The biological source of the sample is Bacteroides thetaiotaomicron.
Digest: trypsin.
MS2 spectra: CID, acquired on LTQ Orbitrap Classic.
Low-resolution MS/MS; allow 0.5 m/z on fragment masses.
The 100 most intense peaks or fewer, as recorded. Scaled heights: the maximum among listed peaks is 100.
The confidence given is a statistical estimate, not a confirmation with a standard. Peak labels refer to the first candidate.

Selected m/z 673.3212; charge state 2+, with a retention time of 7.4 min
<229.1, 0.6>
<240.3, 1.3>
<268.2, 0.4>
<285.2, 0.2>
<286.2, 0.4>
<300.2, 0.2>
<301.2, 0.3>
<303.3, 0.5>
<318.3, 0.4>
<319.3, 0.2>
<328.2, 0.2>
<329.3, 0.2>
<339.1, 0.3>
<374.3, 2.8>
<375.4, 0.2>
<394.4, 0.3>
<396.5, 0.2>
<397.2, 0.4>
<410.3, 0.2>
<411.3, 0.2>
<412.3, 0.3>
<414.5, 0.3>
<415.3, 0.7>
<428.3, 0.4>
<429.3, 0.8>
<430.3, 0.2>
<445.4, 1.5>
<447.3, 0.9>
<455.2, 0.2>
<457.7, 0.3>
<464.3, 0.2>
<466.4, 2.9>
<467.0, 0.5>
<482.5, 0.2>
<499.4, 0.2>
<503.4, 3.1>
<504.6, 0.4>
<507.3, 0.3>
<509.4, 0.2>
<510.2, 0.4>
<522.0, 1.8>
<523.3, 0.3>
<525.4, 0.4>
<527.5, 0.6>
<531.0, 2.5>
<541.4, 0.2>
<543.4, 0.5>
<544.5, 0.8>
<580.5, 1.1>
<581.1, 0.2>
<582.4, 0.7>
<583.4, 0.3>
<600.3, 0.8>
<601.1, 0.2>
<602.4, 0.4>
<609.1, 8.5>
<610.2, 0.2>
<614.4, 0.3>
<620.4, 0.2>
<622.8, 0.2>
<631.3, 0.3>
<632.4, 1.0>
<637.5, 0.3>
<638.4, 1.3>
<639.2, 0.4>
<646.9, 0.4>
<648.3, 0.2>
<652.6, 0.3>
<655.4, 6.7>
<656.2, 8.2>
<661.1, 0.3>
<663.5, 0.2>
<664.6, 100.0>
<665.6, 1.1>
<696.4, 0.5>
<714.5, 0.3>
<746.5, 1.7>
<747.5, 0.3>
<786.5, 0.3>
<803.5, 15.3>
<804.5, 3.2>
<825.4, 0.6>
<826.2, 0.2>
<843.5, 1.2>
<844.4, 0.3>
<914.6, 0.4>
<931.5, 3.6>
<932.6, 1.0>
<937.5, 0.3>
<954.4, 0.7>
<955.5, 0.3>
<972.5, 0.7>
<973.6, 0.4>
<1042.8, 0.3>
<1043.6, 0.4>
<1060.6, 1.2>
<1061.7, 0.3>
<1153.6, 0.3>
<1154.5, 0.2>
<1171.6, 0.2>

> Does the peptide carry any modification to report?
No reportable modification.

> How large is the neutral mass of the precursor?
Mass (neutral) 1344.628 Da, computed as (m/z − 1.00728) × 2.

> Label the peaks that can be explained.
374.3: y3 +AQR; 503.4: y4 +E; 803.5: y7 +GNE; 931.5: y8 +K; 466.4: y8^2; 531.0: y9^2 +E; 609.1: y11^2 +GV; 664.6: p-H2O^2; 375.4: y3 isotope; 504.6: y4 isotope; 804.5: y7 isotope; 932.6: y8 isotope

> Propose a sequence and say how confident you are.
EGVEKGNEEAQR
Estimated confidence: very high, 99%

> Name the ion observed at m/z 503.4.
Peak at m/z 503.4, assigned y4: the last 4 residues (EAQR), charge 1+.

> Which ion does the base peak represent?
mz=664.6; ion=p-H2O^2; description=the whole peptide after loss of water